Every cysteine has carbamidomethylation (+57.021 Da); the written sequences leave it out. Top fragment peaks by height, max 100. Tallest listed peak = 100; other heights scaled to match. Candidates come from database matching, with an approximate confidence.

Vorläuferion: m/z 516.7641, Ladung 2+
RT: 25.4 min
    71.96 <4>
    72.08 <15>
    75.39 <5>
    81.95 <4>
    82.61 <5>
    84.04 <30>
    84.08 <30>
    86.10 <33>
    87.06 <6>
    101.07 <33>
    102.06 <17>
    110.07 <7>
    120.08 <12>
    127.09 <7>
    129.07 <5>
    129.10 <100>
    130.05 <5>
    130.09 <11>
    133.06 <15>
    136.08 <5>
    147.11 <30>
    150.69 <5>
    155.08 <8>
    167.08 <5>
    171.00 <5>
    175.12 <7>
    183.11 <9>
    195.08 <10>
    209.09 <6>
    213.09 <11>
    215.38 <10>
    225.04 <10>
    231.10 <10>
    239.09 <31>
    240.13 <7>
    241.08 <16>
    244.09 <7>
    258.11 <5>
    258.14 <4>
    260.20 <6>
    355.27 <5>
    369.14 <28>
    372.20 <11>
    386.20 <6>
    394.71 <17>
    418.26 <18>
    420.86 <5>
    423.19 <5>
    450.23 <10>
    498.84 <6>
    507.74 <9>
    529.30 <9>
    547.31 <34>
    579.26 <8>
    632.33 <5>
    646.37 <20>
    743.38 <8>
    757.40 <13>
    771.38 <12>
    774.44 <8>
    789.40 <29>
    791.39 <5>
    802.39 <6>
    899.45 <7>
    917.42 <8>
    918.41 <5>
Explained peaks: 147.11 [y(1)], 260.20 [y(2)], 418.26 [y(4)], 547.31 [y(5)], 646.37 [y(6)], 774.44 [y(7)], 129.10 [y(1)-H2O], 130.09 [y(1)-NH3], 529.30 [y(5)-H2O], 757.40 [y(7)-NH3], 241.08 [b(2)-H2O], 369.14 [b(3)-H2O], 102.06 [a(1)], 231.10 [a(2)], 72.08 [imm(V)], 84.04 [imm(E-H2O)], 84.08 [imm(K-NH3)], 86.10 [imm(L/I)], 101.07 [imm(Q)]
Proposed peptides:
  EEQVEGTIK - 99%
Mods: none; Elemental formula: C43H73N11O18; Theoretical neutral mass: 1031.5135 Da; Observed mass: 1031.514 Da; Residues whose order the peaks leave open: G6-T7

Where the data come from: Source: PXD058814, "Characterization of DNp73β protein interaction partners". Organism: Homo sapiens. Co-IP eluted from Sepharose beads in SDS/DTT; reduction, alkylation, SP3 bead clean-up and overnight trypsin digestion; peptides separated on Ultimate 3000 nanoLC and analysed by data-dependent acquisition on Q Exactive instruments. The sample: strain: Saos-2; material: cells; extract: co-immunoprecipitate. Protein digestion was performed with trypsin. Measured on Q Exactive HF (HCD).